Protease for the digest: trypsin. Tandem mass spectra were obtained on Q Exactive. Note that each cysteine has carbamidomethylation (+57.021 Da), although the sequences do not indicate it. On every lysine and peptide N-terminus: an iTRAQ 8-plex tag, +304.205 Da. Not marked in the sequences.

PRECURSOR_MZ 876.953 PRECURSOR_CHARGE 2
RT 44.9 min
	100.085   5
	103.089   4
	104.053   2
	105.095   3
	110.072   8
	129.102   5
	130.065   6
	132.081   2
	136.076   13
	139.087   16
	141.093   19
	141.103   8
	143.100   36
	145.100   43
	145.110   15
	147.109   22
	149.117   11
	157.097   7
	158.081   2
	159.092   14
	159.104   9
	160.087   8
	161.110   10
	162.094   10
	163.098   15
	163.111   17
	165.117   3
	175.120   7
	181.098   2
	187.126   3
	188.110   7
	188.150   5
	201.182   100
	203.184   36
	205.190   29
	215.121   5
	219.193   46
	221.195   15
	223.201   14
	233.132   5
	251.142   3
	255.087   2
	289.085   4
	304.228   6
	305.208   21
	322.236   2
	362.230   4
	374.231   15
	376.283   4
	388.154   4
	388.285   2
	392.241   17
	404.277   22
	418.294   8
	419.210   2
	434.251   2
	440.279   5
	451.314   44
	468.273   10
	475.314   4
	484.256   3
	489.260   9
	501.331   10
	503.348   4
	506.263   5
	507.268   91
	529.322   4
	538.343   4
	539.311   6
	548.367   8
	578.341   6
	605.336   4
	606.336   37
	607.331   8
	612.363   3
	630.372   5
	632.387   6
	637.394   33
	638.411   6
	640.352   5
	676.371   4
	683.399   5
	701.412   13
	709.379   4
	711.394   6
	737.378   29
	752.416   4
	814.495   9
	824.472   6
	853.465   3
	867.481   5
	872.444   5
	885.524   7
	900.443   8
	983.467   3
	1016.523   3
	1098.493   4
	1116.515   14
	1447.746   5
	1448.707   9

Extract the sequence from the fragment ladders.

The precursor ion (m/z 876.953, charge 2+) has a neutral mass of 1751.891 Da.

The y series is read from the C-terminus and starts from water plus a proton (19.018):
y1 451.314: +432.296 = K(+304.21)
y2 637.394: +186.080 = W
y3 752.416: +115.022 = D
y4 853.465: +101.049 = T
y5 1016.523: +163.058 = Y
Last y ion to MH+: 736.38 = residues left unassigned

In the b series, reading runs from the N-terminus and begins at a proton (1.007):
b1 392.241: +391.234 = S with the terminal +304.21
b2 507.268: +115.027 = D
b3 606.336: +99.068 = V
b4 737.378: +131.042 = M
b5 900.443: +163.065 = Y
b7 1116.515: +216.072 = possibly D + T, or E + S (order not shown)
Difference between MH+ less water and the last b ion: 618.37 = possibly K(+304.21) + W (order not shown)

Match = SDVMYTDWK, mass (calc.) = 1751.901 Da.

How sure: near certain, 99%
Fragment annotation: y1 451.31, y2 637.39, y3 752.42, y4 853.47, y5 1016.52, b1 392.24, b2 507.27, b3 606.34, b4 737.38, b5 900.44, b7 1116.52, b2-H2O 489.26, b6-H2O 983.47, b7-H2O 1098.49, a3 578.34, a4 709.38, a5 872.44, imm. M 104.05, imm. Y 136.08, imm. W 159.09, tag ion 305.21